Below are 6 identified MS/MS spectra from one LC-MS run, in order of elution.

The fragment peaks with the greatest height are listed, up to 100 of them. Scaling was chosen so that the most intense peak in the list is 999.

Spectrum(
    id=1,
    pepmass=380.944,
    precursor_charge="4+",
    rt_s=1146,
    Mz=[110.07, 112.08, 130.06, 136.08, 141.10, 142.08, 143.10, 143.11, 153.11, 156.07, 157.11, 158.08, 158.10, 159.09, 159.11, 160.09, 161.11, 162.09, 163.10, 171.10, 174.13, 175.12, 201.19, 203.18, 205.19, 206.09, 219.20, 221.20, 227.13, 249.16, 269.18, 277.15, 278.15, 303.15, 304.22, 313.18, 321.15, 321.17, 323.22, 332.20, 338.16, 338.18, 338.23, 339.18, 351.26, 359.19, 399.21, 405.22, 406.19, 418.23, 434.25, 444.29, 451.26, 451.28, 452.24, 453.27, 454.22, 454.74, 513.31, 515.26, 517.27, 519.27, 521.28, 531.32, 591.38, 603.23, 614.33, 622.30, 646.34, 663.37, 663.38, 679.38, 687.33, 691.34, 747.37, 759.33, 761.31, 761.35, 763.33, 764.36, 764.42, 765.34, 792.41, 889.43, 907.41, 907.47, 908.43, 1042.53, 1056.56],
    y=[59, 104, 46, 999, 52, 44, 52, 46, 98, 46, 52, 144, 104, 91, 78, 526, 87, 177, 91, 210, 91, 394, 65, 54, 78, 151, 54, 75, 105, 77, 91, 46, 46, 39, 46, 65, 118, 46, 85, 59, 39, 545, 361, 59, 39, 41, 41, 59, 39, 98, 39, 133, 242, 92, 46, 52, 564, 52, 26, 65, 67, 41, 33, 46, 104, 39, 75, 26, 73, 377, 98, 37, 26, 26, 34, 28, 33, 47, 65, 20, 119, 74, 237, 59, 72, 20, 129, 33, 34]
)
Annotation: 175.12 y1 +R; 338.18 y2 +Y; 451.26 y3 +L; 614.33 y4 +Y; 663.37 b3 +[iTRAQ8plex]-RSD; 792.41 b4 +E; 454.22 b5^2 +D; 157.11 y1-H2O; 321.15 y2-NH3; 434.25 y3-NH3; 531.32 b2-NH3; 646.34 b3-NH3; 889.43 b5-H2O; 764.42 a4; 136.08 imm. Y
Top hit: [iTRAQ8plex]-RSDEDYLYR
Posterior probability: 99%

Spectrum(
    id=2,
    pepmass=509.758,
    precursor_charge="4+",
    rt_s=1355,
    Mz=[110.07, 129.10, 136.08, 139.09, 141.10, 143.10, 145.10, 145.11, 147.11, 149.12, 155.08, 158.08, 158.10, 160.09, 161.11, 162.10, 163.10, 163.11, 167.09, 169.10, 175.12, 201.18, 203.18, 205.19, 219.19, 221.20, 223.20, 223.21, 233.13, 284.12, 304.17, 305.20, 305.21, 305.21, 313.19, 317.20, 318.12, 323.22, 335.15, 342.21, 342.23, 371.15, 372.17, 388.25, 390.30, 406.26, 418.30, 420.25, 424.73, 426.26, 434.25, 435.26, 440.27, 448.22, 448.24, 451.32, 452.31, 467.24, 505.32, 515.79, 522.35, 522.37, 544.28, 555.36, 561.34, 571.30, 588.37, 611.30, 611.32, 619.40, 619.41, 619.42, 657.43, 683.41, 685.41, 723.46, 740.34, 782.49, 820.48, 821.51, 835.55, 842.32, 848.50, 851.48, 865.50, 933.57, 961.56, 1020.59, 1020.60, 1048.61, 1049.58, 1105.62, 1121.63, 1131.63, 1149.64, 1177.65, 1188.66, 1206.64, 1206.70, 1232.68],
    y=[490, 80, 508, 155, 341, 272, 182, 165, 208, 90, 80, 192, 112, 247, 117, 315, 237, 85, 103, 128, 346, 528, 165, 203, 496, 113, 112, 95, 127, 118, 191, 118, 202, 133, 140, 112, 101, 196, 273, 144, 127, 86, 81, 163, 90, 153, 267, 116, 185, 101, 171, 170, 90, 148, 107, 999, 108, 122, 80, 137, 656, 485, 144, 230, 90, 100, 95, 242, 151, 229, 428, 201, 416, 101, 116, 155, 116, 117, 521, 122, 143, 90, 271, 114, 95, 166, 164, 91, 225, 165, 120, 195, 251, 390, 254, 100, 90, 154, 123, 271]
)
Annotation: 175.12 y1 +R; 335.15 y2 +C[Carbamidomethyl]; 448.24 y3 +I; 611.30 y4 +Y; 740.34 y5 +E; 418.30 b1 +[iTRAQ8plex]-L; 555.36 b2 +H; 683.41 b3 +Q; 342.21 b3^2; 782.49 b4 +V; 435.26 b5^2 +S; 426.26 b5-H2O^2; 1020.59 b7-NH3; 611.32 b9-H2O^2; 390.30 a1; 110.07 imm. H; 136.08 imm. Y; 305.21 intact tag
Top hit: [iTRAQ8plex]-LHQVSPADSGEYIC[Carbamidomethyl]R
Posterior probability: 99%

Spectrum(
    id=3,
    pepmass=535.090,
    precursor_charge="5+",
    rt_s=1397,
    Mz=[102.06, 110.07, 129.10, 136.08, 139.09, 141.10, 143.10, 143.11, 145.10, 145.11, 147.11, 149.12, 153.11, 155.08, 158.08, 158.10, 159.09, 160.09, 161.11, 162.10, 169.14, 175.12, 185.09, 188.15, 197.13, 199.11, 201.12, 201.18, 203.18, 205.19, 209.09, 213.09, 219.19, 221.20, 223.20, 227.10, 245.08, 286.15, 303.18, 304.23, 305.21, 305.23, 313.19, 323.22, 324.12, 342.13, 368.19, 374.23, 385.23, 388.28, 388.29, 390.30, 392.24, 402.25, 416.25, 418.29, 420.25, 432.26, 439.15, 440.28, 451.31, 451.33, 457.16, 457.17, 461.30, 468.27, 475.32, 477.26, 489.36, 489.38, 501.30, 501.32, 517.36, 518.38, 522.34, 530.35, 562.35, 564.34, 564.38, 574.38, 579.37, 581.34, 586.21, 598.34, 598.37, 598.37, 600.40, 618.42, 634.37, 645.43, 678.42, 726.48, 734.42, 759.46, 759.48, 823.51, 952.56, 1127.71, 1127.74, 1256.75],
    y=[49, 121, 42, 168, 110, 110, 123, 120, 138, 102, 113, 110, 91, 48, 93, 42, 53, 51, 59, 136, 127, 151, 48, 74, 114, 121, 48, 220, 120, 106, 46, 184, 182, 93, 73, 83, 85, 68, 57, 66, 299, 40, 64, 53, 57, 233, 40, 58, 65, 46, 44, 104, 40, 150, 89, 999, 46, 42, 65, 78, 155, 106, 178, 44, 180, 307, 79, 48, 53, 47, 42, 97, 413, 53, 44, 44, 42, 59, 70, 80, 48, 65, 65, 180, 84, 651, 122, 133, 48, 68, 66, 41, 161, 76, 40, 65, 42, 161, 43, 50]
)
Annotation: 175.12 y1 +R; 303.18 y2 +Q; 402.25 y3 +V; 501.32 y4 +V; 598.37 y5 +P; 1127.71 y7 +PK[iTRAQ8plex]; 1256.75 y8 +E; 418.29 b1 +[iTRAQ8plex]-L; 517.36 b2 +V; 618.42 b3 +T; 286.15 y2-NH3; 581.34 y5-NH3; 600.40 b3-H2O; 390.30 a1; 489.38 a2; 342.13 int(PED); 457.16 int(PEDD); 726.48 int(PK[iTRAQ8plex]PV); 305.21 intact tag
Top hit: [iTRAQ8plex]-LVTPEDDEPDEPK[iTRAQ8plex]PVVQR
Posterior probability: 99%

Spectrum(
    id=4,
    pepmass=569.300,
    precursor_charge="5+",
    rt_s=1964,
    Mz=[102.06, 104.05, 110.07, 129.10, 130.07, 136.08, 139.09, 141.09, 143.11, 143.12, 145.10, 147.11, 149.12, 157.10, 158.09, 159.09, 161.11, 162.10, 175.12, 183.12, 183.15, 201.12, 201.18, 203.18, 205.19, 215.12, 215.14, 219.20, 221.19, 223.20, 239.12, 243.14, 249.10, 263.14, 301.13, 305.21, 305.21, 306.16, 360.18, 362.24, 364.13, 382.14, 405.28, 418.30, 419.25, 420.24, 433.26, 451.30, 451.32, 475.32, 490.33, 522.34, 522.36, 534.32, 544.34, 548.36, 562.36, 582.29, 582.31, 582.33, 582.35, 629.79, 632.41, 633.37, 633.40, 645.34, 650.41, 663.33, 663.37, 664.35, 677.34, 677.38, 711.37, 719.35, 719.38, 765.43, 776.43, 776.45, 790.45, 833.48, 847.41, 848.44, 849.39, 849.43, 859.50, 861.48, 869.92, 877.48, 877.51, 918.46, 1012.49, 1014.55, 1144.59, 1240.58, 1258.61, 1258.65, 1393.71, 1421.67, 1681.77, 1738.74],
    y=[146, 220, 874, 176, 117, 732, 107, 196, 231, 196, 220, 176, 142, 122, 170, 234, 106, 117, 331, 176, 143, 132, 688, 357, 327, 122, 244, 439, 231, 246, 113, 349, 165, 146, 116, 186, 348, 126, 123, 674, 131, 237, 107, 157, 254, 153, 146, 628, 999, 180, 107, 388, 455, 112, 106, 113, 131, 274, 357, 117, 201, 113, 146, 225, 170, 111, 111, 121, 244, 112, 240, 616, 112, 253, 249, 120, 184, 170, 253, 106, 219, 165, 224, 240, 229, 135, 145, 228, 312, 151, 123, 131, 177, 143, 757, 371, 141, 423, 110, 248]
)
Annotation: 451.32 y1 +K[iTRAQ8plex]; 522.36 y2 +A; 650.41 y3 +Q; 362.24 b1 +[iTRAQ8plex]-G; 534.32 b3 +AT; 663.37 b4 +E; 776.45 b5 +L; 877.51 b6 +T; 1014.55 b7 +H; 1258.61 b9 +ED; 1421.67 b10 +Y; 1681.77 b12 +ME; 632.41 y3-H2O; 544.34 y7-NH3^2; 645.34 b4-H2O; 859.50 b6-H2O; 405.28 a2; 382.14 int(HED); 104.05 imm. M; 110.07 imm. H; 136.08 imm. Y; 305.21 intact tag
Top hit: [iTRAQ8plex]-GATELTHEDYMEGILEVQAK[iTRAQ8plex]
Posterior probability: 99%

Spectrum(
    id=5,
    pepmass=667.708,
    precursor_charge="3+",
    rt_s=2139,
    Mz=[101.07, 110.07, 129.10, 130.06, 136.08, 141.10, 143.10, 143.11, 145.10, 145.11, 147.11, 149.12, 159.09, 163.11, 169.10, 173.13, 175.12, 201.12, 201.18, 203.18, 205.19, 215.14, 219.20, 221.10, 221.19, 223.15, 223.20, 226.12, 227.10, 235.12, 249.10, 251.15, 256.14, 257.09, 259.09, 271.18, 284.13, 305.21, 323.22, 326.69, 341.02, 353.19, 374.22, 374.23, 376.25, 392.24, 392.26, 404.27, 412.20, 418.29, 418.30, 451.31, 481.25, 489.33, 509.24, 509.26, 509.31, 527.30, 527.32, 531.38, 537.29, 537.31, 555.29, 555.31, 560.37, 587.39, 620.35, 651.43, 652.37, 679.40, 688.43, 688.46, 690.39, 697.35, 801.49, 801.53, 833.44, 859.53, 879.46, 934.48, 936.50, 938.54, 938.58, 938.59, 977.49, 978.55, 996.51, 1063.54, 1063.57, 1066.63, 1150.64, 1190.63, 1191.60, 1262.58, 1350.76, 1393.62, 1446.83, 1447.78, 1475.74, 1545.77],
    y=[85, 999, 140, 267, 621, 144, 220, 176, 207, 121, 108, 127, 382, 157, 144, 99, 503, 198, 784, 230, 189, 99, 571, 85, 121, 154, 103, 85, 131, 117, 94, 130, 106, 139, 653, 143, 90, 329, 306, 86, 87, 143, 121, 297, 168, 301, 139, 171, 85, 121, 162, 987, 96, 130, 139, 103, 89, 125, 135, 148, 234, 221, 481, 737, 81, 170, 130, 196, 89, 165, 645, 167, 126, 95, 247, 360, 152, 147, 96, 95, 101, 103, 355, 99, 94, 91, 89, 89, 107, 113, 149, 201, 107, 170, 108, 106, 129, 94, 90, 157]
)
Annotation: 175.12 y1 +R; 587.39 y5; 688.43 y6 +T; 801.53 y7 +I; 938.58 y8 +H; 1066.63 y9 +Q; 1446.83 y12 +PPW; 392.24 b1 +[iTRAQ8plex]-S; 555.31 b2 +Y; 652.37 b3 +P; 1063.54 b6 +PWQ; 271.18 y2-NH3; 392.26 y7-H2O^2; 537.29 b2-H2O; 527.32 a2; 412.20 int(PWQ); 110.07 imm. H; 136.08 imm. Y; 159.09 imm. W; 305.21 intact tag
Top hit: [iTRAQ8plex]-SYPPWQHITLSVLR
Posterior probability: 99%

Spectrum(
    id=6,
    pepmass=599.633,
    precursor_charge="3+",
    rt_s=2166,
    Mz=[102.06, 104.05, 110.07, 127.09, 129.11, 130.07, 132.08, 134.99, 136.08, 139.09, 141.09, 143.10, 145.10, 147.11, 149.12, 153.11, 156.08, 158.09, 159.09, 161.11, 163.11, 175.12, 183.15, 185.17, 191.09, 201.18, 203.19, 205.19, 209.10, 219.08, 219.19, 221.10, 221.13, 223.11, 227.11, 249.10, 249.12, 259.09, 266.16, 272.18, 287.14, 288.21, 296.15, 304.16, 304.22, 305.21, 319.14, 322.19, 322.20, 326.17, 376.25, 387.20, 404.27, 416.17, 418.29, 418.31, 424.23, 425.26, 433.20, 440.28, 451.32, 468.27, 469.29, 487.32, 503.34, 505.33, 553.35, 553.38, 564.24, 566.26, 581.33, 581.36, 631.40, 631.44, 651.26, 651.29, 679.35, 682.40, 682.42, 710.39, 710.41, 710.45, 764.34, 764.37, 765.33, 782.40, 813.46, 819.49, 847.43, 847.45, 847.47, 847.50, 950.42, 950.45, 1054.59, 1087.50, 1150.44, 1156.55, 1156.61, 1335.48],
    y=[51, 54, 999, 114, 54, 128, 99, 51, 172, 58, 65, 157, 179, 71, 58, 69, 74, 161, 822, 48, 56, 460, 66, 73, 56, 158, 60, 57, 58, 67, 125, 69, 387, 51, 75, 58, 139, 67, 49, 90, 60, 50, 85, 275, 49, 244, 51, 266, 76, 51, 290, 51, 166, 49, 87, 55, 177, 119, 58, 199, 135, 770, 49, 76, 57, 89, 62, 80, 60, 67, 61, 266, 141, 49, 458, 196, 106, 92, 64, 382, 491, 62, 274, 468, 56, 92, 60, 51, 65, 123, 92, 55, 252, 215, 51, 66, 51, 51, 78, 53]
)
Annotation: 175.12 y1 +R; 304.16 y2 +E; 433.20 y3 +E; 564.24 y4 +M; 651.26 y5 +S; 764.37 y6 +L; 950.45 y7 +W; 1087.50 y8 +H; 468.27 b1 +[iTRAQ8plex]-Y; 581.36 b2 +L; 710.41 b3 +E; 847.47 b4 +H; 424.23 b4^2; 158.09 y1-NH3; 287.14 y2-NH3; 416.17 y3-NH3; 440.28 a1; 553.38 a2; 682.40 a3; 259.09 int(EE); 387.20 int(WLS); 102.06 imm. E; 104.05 imm. M; 110.07 imm. H; 136.08 imm. Y; 159.09 imm. W; 305.21 intact tag
Top hit: [iTRAQ8plex]-YLEHWLSMEER
Posterior probability: 99%

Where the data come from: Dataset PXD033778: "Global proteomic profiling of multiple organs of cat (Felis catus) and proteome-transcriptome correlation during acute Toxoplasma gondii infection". The sample under study is from Felis catus. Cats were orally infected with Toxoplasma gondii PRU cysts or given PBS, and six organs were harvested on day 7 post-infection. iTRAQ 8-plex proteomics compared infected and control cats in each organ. The protease used was trypsin. Acquisition instrument: TripleTOF 5600.